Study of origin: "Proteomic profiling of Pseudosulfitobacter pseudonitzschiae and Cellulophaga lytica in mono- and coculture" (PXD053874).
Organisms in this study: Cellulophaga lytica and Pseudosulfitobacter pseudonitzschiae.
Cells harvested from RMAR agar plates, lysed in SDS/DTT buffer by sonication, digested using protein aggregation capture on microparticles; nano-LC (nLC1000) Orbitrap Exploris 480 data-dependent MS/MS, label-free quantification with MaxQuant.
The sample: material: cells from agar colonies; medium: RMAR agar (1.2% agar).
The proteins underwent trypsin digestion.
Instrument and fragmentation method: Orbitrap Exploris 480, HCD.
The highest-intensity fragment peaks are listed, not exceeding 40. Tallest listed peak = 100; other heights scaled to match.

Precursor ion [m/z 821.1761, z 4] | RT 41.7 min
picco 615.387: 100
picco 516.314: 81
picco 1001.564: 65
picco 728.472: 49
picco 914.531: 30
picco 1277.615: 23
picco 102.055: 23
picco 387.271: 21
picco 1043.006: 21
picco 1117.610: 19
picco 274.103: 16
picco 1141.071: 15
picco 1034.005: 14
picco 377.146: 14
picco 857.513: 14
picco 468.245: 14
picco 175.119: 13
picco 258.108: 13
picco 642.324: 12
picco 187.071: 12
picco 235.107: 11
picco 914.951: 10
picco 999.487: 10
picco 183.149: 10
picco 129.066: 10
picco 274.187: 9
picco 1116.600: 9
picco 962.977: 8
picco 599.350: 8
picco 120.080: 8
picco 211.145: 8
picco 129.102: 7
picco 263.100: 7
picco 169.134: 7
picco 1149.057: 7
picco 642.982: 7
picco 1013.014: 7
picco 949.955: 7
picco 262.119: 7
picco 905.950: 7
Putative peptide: AGEPIFYNKDVEEMKFVSPVSGELVEIVR (0.99)
Mods: none; Mass error: +1.9 ppm; Intensity explained: 81%; Cleavages seen: 15 of 28; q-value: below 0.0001; Species: Cellulophaga lytica; Order taken from the database: A1-G2, P4-I5, F6-F16, P19-V20
Annotation: 102.055 -> imm(E); 120.080 -> imm(F); 129.066 -> b2; 175.119 -> y1; 183.149 -> int(PI-CO); 187.071 -> int(GE); 211.145 -> int(PI); 258.108 -> b3; 274.103 -> int(SGE); 274.187 -> y2; 387.271 -> y3; 468.245 -> b5; 516.314 -> y4; 599.350 -> y11 2+; 615.387 -> y5; 728.472 -> y6; 857.513 -> y7; 914.531 -> y8; 949.955 -> b16 2+; 999.487 -> b17 2+; 1001.564 -> y9; 1034.005 -> b18-H2O 2+; 1043.006 -> b18 2+; 1141.071 -> b20 2+; 1277.615 -> b23 2+